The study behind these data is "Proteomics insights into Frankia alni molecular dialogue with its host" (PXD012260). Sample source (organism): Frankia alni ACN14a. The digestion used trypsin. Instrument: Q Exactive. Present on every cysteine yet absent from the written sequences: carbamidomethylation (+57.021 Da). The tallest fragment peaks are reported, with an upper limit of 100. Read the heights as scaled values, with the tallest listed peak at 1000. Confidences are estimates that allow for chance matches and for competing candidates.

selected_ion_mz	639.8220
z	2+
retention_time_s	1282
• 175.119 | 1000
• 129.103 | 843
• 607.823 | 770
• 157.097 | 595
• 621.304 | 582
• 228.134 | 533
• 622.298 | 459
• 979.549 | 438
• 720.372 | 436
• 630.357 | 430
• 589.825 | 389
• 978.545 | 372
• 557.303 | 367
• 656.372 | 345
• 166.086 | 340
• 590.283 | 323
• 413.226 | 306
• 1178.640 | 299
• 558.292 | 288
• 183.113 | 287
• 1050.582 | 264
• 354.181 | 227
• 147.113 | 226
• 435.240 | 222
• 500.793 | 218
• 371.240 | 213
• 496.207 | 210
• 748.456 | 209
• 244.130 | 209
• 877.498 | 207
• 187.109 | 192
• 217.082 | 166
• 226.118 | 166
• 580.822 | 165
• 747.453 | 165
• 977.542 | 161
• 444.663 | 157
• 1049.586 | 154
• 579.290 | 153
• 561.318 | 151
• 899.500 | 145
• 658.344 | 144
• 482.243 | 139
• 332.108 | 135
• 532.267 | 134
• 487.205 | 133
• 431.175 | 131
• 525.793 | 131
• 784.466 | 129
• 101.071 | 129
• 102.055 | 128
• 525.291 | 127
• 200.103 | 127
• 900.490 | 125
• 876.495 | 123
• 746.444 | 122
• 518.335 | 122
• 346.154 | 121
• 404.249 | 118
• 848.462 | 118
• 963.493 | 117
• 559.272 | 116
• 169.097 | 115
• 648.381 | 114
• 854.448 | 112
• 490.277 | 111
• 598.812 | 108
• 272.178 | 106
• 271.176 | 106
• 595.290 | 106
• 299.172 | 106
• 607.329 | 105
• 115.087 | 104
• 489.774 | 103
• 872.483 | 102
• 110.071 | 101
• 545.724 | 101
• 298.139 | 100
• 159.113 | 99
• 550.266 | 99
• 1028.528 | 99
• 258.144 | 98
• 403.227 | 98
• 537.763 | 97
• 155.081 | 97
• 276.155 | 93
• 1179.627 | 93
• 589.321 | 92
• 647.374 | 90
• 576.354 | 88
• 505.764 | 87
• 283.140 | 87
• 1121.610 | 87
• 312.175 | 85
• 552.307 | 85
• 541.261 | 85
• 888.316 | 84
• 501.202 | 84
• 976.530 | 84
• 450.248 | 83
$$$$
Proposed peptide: VSEDKVADLM[+15.9949]R
Match probability: 99%
Calculated monoisotopic mass: 1277.6286 Da
Bonds covered: 9 of 10
Stretches of unproven order: L9-M10
Fragment annotation: immonium E = 102.055 | a2 = 159.113 | b2-H2O = 169.097 | y1 = 175.119 | b2 = 187.109 | b3-H2O = 298.139 | SED internal = 332.108 | y3-CH4SO = 371.240 | b4 = 431.175 | y3 = 435.240 | y9-H2O^2 = 537.763 | b5-H2O = 541.261 | y4 = 550.266 | y5-CH4SO = 557.303 | y10-CH4SO^2 = 558.292 | b5 = 559.272 | y10^2 = 590.283 | prec-CH4SO^2 = 607.823 | y5 = 621.304 | y6-CH4SO = 656.372 | b6 = 658.344 | y6 = 720.372 | y7-CH4SO = 784.466 | y7 = 848.462 | y8-CH4SO = 899.500 | y8 = 963.493